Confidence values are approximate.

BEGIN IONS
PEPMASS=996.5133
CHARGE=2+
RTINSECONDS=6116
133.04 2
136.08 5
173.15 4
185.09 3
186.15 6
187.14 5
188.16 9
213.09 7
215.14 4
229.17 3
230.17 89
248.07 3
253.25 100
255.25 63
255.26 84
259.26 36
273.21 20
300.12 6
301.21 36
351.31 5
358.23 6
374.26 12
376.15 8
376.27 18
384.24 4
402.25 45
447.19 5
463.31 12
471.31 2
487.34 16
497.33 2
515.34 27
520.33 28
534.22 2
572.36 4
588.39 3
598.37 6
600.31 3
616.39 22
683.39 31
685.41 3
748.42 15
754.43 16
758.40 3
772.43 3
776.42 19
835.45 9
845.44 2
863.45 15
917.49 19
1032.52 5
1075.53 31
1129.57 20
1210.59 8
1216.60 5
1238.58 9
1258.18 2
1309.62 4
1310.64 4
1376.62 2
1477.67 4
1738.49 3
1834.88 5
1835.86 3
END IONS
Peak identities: [(376.27, "y1 +K(tmt)"), (463.31, "y2 +S"), (520.33, "y3 +G"), (683.39, "y4 +Y"), (754.43, "y5 +A"), (917.49, "y6 +Y"), (1032.52, "y7 +D"), (1129.57, "y8 +P"), (1216.60, "y9 +S"), (1376.62, "y10 +C(cam)"), (1477.67, "y11 +T"), (301.21, "b1 +(tmt)-A"), (402.25, "b2 +T"), (515.34, "b3 +L"), (616.39, "b4 +T"), (776.42, "b5 +C(cam)"), (863.45, "b6 +S"), (1075.53, "b8 +PD"), (1238.58, "b9 +Y"), (1309.62, "b10 +A"), (384.24, "b2-H2O"), (497.33, "b3-H2O"), (598.37, "b4-H2O"), (758.40, "b5-H2O"), (845.44, "b6-H2O"), (273.21, "a1"), (374.26, "a2"), (487.34, "a3"), (588.39, "a4"), (748.42, "a5"), (835.45, "a6"), (1210.59, "a9"), (185.09, "internal-SP"), (187.14, "internal-TL-CO"), (213.09, "internal-PD"), (215.14, "internal-TL"), (248.07, "internal-C(cam)S"), (300.12, "internal-SPD"), (376.15, "internal-PDY"), (447.19, "internal-PDYA"), (133.04, "imm. C(cam)"), (136.08, "imm. Y"), (230.17, "whole tag"), (1310.64, "b10 M+1")]
Hits:
  (tmt)-ATLTC(cam)SPDYAYGSK(tmt) (confidence 99%)
Elemental formula: C82[13C]8H140N18[15N]2O28S
Calculated mass: 1991.0076 Da
Cleavages seen: 13 of 13
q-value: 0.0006
Source protein: peptidylprolyl isomerase (MGAL_10B058878, A0A8B6FDL4)
Position in protein: 123-136
Species: Mytilus galloprovincialis
Precursor neutral mass: 1991.012 Da
Residues whose order the peaks leave open: none

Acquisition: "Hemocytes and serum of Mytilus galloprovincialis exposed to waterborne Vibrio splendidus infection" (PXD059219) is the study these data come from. Organism: Mytilus galloprovincialis. Recorded for this sample: run type: fraction series; material: hemocytes; tmt mix: 5 control and 5 Vibrio splendidus infected pools; fraction: high pH fraction 5. Digest: trypsin. Analysis was carried out on LTQ Orbitrap Elite.